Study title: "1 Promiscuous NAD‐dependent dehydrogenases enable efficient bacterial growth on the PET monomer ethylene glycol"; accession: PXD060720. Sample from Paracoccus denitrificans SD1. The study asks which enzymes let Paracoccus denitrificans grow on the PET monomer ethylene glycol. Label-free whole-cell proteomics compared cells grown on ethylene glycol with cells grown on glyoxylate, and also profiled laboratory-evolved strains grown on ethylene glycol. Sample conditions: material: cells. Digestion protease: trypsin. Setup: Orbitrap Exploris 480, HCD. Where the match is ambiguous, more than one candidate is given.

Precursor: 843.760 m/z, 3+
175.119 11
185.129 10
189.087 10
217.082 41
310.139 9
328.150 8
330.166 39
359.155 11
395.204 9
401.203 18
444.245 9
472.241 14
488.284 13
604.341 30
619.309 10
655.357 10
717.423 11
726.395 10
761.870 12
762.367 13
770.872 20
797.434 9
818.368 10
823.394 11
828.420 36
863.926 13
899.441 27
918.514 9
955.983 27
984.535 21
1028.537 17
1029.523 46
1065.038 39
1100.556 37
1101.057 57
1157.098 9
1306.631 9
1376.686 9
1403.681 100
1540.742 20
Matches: {"TDIAAFIASVHPYDSLPQDELAR": "99%"}
Modified residues: none; Molecular formula: C113H173N29O37; Theoretical neutral mass: 2528.2547 Da; Matched intensity: 81%; Observed mass: 2528.258 Da; Residues whose order the peaks leave open: T1-D2, S9-V10, Y13-D14, S15-L16, P17-D19, E20-A22
Matched peaks:
175.119 11 y1
185.129 10 internal IA
189.087 10 a2
217.082 41 b2
310.139 9 unknown
328.150 8 unknown
330.166 39 b3
359.155 11 unknown
395.204 9 internal ASVH
401.203 18 b4
444.245 9 a5
472.241 14 b5
488.284 13 y4
604.341 30 unknown
619.309 10 b6
655.357 10 unknown
717.423 11 unknown
726.395 10 unknown
761.870 12 y13-H2O^2
762.367 13 y13-NH3^2
770.872 20 y13^2
797.434 9 unknown
818.368 10 unknown
823.394 11 unknown
828.420 36 y7
863.926 13 y15^2
899.441 27 y16^2
918.514 9 unknown
955.983 27 y17^2
984.535 21 unknown
1028.537 17 y9
1029.523 46 y18^2
1065.038 39 y19^2
1100.556 37 y20^2
1101.057 57 y20^2 isotope
1157.098 9 y21^2
1306.631 9 y11
1376.686 9 unknown
1403.681 100 y12
1540.742 20 y13